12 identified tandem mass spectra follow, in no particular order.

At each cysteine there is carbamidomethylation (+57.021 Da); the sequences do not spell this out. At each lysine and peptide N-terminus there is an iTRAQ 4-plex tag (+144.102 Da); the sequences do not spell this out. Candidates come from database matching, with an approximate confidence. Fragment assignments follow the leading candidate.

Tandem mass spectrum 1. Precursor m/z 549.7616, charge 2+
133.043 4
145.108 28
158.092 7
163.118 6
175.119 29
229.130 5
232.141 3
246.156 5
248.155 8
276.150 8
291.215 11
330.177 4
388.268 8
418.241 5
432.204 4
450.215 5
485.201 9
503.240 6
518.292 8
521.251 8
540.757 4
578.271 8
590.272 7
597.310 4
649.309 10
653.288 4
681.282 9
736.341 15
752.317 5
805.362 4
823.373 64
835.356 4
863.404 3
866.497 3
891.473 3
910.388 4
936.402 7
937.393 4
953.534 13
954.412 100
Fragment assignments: {"175.119": "y1 +R", "246.156": "y2 +A", "418.241": "y4 +AT", "578.271": "y5 +C", "649.309": "y6 +A", "736.341": "y7 +S", "823.373": "y8 +S", "276.150": "b1 +M", "450.215": "b3 +SS", "521.251": "b4 +A", "681.282": "b5 +C", "752.317": "b6 +A", "158.092": "y1-NH3", "229.130": "y2-NH3", "330.177": "y3-NH3", "805.362": "y8-H2O", "432.204": "b3-H2O", "503.240": "b4-H2O", "835.356": "b7-H2O", "248.155": "a1", "653.288": "a5", "540.757": "precursor-H2O++", "133.043": "immonium C(cam)", "145.108": "whole tag"}
Suggested sequence: MSSACATAR
ID confidence: firm
Modifications: only the fixed ones
Bond coverage: 8 of 8
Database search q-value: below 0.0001

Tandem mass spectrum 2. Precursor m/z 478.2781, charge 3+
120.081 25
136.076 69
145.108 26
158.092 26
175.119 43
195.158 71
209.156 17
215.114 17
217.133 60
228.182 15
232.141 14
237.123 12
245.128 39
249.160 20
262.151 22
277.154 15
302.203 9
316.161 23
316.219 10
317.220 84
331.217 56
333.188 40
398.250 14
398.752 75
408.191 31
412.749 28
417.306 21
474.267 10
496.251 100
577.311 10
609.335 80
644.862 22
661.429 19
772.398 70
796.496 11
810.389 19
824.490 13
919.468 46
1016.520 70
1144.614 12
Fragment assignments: {"175.119": "y1 +R", "232.141": "y2 +G", "333.188": "y3 +T", "496.251": "y4 +Y", "609.335": "y5 +L", "772.398": "y6 +Y", "919.468": "y7 +F", "1016.520": "y8 +P", "417.306": "b1 +K", "209.156": "b1++", "661.429": "b3 +PF", "331.217": "b3++", "824.490": "b4 +Y", "412.749": "b4++", "158.092": "y1-NH3", "215.114": "y2-NH3", "316.161": "y3-NH3", "796.496": "a4", "217.133": "PF-CO internal", "245.128": "PF internal", "249.160": "YL-CO internal", "277.154": "YL internal", "408.191": "PFY internal", "120.081": "immonium F", "136.076": "immonium Y", "145.108": "whole tag"}
Suggested sequence: KPFYLYTGR
ID confidence: firm
Modifications: only the fixed ones
Bond coverage: 8 of 8
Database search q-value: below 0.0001

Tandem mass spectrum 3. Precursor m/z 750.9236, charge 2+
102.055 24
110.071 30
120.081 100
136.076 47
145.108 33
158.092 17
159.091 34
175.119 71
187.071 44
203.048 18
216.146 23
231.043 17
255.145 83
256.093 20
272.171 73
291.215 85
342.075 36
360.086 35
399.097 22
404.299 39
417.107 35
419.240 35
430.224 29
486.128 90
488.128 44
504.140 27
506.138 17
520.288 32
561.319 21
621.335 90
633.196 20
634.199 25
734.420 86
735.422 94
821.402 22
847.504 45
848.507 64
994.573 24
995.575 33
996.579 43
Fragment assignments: {"291.215": "y1 +K", "404.299": "y2 +I", "216.146": "b1 +A", "561.319": "b4 +MTL", "821.402": "b6 +ME", "430.224": "b3-H2O", "102.055": "immonium E", "136.076": "immonium Y", "145.108": "whole tag"}
Suggested sequence: AMTLMEYLIK
ID confidence: firm
Modifications: only the fixed ones
Bond coverage: 5 of 9
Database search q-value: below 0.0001

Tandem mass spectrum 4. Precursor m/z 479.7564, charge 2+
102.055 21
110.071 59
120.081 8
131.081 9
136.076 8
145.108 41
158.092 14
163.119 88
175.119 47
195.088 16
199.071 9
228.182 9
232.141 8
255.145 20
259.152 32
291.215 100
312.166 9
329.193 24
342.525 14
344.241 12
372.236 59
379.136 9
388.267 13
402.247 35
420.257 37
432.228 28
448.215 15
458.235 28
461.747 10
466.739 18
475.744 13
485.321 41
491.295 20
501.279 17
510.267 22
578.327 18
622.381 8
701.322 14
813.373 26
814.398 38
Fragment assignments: {"175.119": "y1 +R", "329.193": "y3 +GP", "458.235": "y4 +E", "701.322": "y6 +QD", "501.279": "b3 +LQD", "158.092": "y1-NH3", "255.145": "y2-NH3", "312.166": "y3-NH3", "102.055": "immonium E", "145.108": "whole tag"}
Suggested sequence: LQDEGPR
ID confidence: firm
Modifications: only the fixed ones
Bond coverage: 4 of 6
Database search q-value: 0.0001

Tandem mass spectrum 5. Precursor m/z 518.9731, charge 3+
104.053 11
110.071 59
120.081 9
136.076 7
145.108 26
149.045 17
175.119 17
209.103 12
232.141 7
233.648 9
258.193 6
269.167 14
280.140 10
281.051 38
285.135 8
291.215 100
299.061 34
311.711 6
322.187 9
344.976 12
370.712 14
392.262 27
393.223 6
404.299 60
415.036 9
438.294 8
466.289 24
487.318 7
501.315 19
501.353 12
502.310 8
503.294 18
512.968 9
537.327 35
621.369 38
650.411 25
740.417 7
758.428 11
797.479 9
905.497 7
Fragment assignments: {"291.215": "y1 +K", "392.262": "y2 +T", "621.369": "y4 +TQ", "758.428": "y5 +H", "905.497": "y6 +F", "258.193": "b1 +L", "466.289": "b3 +AH", "233.648": "b3++", "537.327": "b4 +A", "269.167": "b4++", "650.411": "b5 +L", "797.479": "b6 +F", "502.310": "y3-H2O", "503.294": "y3-NH3", "740.417": "y5-H2O", "370.712": "y5-H2O++", "438.294": "a3", "512.968": "precursor-H2O+++", "209.103": "AH internal", "280.140": "AHA internal", "285.135": "FH internal", "322.187": "HAL internal", "393.223": "AHAL internal", "110.071": "immonium H", "120.081": "immonium F", "145.108": "whole tag"}
Suggested sequence: LAHALFHTQTK
ID confidence: firm
Modifications: only the fixed ones
Bond coverage: 8 of 10
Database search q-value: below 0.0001

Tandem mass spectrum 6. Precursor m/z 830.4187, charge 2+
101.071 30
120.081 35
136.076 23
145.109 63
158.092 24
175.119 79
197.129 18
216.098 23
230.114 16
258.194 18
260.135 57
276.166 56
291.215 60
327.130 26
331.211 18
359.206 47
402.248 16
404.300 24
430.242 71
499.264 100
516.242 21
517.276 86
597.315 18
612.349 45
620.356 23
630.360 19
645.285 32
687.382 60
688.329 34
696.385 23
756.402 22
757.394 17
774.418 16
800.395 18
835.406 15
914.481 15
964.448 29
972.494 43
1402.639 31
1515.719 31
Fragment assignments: {"175.119": "y1 +R", "597.315": "y4 +FFQ", "696.385": "y5 +V", "972.494": "y7 +FE", "1402.639": "y12", "258.194": "b1 +L", "402.248": "b3 +GS", "835.406": "b7", "964.448": "b8 +E", "158.092": "y1-NH3", "101.071": "immonium Q", "120.081": "immonium F", "145.109": "whole tag"}
Suggested sequence: LGSGNDFEVFFQR
ID confidence: firm
Modifications: only the fixed ones
Bond coverage: 7 of 12
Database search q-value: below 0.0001

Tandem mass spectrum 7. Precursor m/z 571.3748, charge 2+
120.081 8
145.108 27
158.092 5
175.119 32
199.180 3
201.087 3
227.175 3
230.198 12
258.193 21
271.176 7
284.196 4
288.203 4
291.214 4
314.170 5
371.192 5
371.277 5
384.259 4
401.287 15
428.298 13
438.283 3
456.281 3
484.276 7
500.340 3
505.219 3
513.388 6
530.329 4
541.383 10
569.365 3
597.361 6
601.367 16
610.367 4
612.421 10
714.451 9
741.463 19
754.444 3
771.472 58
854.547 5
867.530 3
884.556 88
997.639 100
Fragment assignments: {"175.119": "y1 +R", "288.203": "y2 +L", "401.287": "y3 +L", "530.329": "y4 +E", "601.367": "y5 +A", "714.451": "y6 +L", "771.472": "y7 +G", "884.556": "y8 +L", "258.193": "b1 +L", "371.277": "b2 +L", "428.298": "b3 +G", "541.383": "b4 +L", "612.421": "b5 +A", "741.463": "b6 +E", "854.547": "b7 +L", "158.092": "y1-NH3", "271.176": "y2-NH3", "384.259": "y3-NH3", "754.444": "y7-NH3", "867.530": "y8-NH3", "230.198": "a1", "513.388": "a4", "199.180": "LL-CO internal", "201.087": "AE internal", "227.175": "LL internal", "284.196": "LGL internal", "314.170": "LAE internal", "371.192": "GLAE internal", "145.108": "whole tag"}
Suggested sequence: LLGLAELLR
ID confidence: firm
Modifications: only the fixed ones
Bond coverage: 8 of 8
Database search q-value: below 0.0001

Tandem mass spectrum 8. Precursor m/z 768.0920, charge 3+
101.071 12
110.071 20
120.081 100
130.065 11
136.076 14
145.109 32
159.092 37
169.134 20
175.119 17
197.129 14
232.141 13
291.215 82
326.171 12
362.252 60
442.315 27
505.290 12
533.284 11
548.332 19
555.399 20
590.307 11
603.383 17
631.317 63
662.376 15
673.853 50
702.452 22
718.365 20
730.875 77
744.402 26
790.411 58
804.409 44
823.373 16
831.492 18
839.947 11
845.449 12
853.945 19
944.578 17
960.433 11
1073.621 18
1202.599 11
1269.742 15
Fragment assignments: {"175.119": "y1 +R", "603.383": "y5", "702.452": "y6 +V", "831.492": "y7 +E", "944.578": "y8 +L", "1073.621": "y9 +E", "1269.742": "y11 +PV", "631.317": "b5", "744.402": "b6 +L", "845.449": "b7 +T", "326.171": "PVE internal", "145.109": "whole tag"}
Suggested sequence: VGTNDLTTSPVELEVTTIIR
ID confidence: firm
Modifications: only the fixed ones
Bond coverage: 10 of 19
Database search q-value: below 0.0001

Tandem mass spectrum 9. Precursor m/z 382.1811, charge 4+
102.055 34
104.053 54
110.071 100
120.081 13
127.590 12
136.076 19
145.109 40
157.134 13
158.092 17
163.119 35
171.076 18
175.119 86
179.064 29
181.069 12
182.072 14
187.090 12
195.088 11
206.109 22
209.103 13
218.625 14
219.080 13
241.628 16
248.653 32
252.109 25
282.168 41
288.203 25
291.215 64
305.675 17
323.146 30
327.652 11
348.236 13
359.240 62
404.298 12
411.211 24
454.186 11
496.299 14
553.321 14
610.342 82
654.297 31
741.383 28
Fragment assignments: {"175.119": "y1 +R", "288.203": "y2 +I", "359.240": "y3 +A", "496.299": "y4 +H", "248.653": "y4++", "553.321": "y5 +G", "610.342": "y6 +G", "305.675": "y6++", "741.383": "y7 +M", "282.168": "b1 +H", "411.211": "b2 +E", "206.109": "b2++", "241.628": "b3++ +A", "654.297": "b5 +GD", "327.652": "b5++", "158.092": "y1-NH3", "195.088": "GH internal", "209.103": "HA internal", "252.109": "GGH internal", "323.146": "GGHA internal", "102.055": "immonium E", "104.053": "immonium M", "110.071": "immonium H", "145.109": "whole tag"}
Suggested sequence: HEAGDMMGGHAIR
ID confidence: firm
Modifications: only the fixed ones
Bond coverage: 11 of 12
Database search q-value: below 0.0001

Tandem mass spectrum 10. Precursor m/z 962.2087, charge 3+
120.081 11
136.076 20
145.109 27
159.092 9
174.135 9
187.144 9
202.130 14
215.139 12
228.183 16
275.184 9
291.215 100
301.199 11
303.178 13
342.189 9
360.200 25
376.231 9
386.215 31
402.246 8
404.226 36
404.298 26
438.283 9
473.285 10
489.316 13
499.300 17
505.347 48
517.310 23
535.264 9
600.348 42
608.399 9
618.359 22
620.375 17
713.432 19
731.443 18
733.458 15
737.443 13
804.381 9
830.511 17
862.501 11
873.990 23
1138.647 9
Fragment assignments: {"291.215": "y1 +K", "404.298": "y2 +I", "505.347": "y3 +T", "620.375": "y4 +D", "733.458": "y5 +L", "862.501": "y6 +E", "1138.647": "y8 +YL", "202.130": "b1 +G", "303.178": "b2 +T", "404.226": "b3 +T", "517.310": "b4 +I", "618.359": "b5 +T", "731.443": "b6 +L", "830.511": "b7 +V", "608.399": "b9++ +LK", "737.443": "b11++ +EE", "873.990": "b14++ +ASD", "386.215": "b3-H2O", "499.300": "b4-H2O", "600.348": "b5-H2O", "713.432": "b6-H2O", "174.135": "a1", "275.184": "a2", "376.231": "a3", "489.316": "a4", "187.144": "TI-CO internal", "215.139": "TI internal", "402.246": "KE internal", "136.076": "immonium Y", "145.109": "whole tag"}
Suggested sequence: GTTITLVLKEEASDYLELDTIK
ID confidence: firm
Modifications: only the fixed ones
Bond coverage: 16 of 21
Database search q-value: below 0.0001

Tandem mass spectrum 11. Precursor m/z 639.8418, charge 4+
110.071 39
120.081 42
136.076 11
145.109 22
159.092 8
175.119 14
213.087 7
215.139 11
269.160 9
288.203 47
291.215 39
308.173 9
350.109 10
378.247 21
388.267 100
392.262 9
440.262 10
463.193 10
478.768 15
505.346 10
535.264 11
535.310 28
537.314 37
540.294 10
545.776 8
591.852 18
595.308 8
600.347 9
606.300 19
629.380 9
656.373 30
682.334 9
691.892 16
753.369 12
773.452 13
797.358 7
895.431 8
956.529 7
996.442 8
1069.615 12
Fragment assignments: {"291.215": "y1 +K", "388.267": "y2 +P", "956.529": "b7", "478.768": "b7++", "1069.615": "b8 +L", "535.310": "b8++", "591.852": "b9++ +L", "656.373": "b10++ +E", "691.892": "b11++ +A", "213.087": "PD internal", "120.081": "immonium F", "145.109": "whole tag"}
Suggested sequence: AVREENLLLEAFGPCLPDPK
ID confidence: good
Modifications: only the fixed ones
Bond coverage: 7 of 19
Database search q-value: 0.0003

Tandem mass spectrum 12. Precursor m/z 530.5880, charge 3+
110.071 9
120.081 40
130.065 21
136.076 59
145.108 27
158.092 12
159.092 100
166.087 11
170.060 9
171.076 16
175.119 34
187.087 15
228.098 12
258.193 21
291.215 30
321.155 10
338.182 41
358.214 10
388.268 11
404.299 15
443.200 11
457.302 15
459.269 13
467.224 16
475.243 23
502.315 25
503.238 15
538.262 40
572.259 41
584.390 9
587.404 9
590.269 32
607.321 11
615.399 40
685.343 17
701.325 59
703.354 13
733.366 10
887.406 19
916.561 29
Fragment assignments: {"175.119": "y1 +R", "338.182": "y2 +Y", "467.224": "y3 +E", "538.262": "y4 +A", "701.325": "y5 +Y", "887.406": "y6 +W", "503.238": "b3 +DGW", "590.269": "b4 +S", "703.354": "b5 +L", "158.092": "y1-NH3", "321.155": "y2-NH3", "572.259": "b4-H2O", "685.343": "b5-H2O", "475.243": "a3", "136.076": "immonium Y", "159.092": "immonium W", "145.108": "whole tag"}
Suggested sequence: DGWSLWYAEYR
ID confidence: firm
Modifications: only the fixed ones
Bond coverage: 8 of 10
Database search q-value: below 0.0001

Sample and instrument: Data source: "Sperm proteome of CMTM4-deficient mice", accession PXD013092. The sample comes from Mus musculus. Experimental condition: material: sperm; itraq mix: Cmtm4 knockout and wild type. The digesting enzyme was trypsin. The spectra were recorded on Q Exactive.